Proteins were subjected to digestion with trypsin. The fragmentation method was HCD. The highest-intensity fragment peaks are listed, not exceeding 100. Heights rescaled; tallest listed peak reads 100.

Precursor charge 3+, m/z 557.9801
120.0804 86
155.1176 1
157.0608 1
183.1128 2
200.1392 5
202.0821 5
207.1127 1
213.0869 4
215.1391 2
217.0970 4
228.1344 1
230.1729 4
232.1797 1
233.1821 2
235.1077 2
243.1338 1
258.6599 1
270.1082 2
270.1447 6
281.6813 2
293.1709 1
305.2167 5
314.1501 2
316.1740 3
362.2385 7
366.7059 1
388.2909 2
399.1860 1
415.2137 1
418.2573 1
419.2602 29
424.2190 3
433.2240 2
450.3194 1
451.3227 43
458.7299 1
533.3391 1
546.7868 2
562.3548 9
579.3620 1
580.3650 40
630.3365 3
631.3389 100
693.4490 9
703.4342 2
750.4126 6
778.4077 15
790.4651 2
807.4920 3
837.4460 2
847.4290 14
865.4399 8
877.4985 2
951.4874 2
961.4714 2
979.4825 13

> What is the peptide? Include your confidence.
[+304.2071]-GGPDFSNLEK[+304.2071]
Confidence: 0.99
Not ruled out: none

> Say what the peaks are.
y1 451.3227 | y2 580.3650 | y3 693.4490 | y4 807.4920 | b1 362.2385 | b2 419.2602 | b4 631.3389 | b5 778.4077 | b6 865.4399 | b7 979.4825 | y2-H2O 562.3548 | y2-H2O++ 281.6813 | y4-NH3 790.4651 | y5-NH3 877.4985 | b6-H2O 847.4290 | b7-H2O 961.4714 | a5 750.4126 | a6 837.4460 | a7 951.4874 | internal NL-CO 200.1392 | internal SN 202.0821 | internal FS-CO 207.1127 | internal PD 213.0869 | internal LE-CO 215.1391 | internal FS-H2O 217.0970 | internal NL 228.1344 | internal FS 235.1077 | internal LE 243.1338 | internal GPD 270.1082 | imm. F 120.0804 | cleaved tag 305.2167